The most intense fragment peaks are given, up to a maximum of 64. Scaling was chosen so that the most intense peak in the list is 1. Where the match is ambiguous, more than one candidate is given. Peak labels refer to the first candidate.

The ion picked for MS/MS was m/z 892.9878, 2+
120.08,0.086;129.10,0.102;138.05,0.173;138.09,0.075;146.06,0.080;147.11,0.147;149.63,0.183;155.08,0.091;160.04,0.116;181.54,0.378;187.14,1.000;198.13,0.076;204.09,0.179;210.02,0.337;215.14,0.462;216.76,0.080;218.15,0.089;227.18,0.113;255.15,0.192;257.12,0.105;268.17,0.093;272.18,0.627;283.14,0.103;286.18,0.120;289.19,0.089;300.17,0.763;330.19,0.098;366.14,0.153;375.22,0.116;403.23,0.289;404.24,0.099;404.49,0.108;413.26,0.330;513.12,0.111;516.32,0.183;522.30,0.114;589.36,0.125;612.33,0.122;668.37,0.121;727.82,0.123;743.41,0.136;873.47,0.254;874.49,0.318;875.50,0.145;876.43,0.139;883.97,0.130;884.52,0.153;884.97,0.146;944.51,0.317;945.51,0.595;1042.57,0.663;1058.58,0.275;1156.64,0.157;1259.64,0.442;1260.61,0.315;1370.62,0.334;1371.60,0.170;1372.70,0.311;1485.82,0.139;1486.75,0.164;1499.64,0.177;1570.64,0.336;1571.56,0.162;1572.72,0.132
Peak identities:
147.11,y1
375.22,y3
589.36,y5
1042.57,y10
1156.64,y11
1259.64,y12
1372.70,y13
1485.82,y14
743.41,y14(2+)
300.17,b2
413.26,b3
129.10,y1-H2O
272.18,a2
883.97,parent-H2O(2+)
268.17,int. PGL
330.19,int. LLC
Rank 1: WLLLCNPGLADTIVEK
ID confidence: 99%
Elemental formula: C82H133N19O23S; Explained intensity: 31%; Backbone bonds with an ion: 8 of 15; From protein: Glycogen phosphorylase, brain form (PYGB, P11216); Precursor neutral mass: 1783.961 Da

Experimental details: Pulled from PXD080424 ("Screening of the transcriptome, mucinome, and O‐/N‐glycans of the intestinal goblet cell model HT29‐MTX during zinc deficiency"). The sample under study is from Homo sapiens. Proteins were proteolysed with trypsin. Acquired on Orbitrap Eclipse with HCD.